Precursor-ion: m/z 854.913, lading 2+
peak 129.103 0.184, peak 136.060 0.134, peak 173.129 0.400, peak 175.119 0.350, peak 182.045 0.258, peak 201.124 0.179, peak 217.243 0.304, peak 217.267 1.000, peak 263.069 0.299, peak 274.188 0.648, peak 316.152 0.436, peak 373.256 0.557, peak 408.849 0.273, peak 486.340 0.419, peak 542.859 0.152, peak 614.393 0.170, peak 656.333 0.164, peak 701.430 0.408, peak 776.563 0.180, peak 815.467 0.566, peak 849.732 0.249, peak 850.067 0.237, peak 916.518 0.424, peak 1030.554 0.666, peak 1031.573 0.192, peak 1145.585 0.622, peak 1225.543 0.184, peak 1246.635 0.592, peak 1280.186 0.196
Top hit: SLDM(+15.99)TDNTNSQLVVR 99%
Modifications: oxidation on M4; Molecular formula: C68H117N21O28S; Calculated monoisotopic mass: 1707.8098 Da; Explained intensity: 65%; Cleavages seen: 13 of 14; Species: Mus musculus; Stretches of unproven order: S1-L2
Assigned peaks: 173.129 [a2] | 175.119 [y1] | 201.124 [b2] | 263.069 [DM(+15.99) internal] | 274.188 [y2] | 316.152 [b3] | 373.256 [y3] | 486.340 [y4] | 614.393 [y5] | 701.430 [y6] | 815.467 [y7] | 916.518 [y8] | 1030.554 [y9] | 1145.585 [y10] | 1246.635 [y11]

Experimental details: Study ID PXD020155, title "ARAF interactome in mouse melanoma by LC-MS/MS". The sample was sourced from Mus musculus. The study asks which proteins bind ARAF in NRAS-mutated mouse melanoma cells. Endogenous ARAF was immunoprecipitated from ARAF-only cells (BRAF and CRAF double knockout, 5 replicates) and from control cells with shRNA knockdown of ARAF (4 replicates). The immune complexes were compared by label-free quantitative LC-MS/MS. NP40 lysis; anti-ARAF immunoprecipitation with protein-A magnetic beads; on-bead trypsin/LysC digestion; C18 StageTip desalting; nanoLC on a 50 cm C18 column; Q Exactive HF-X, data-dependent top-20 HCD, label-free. The sample: strain: NRAS-mutated mouse melanoma cells; material: cultured melanoma cells; medium: HAM F-12 with 10% fetal bovine serum; extract: anti-ARAF immunoprecipitation, on-bead tryptic digest. Protease for the digest: trypsin. Instrument: Q Exactive HF-X; fragmentation: HCD.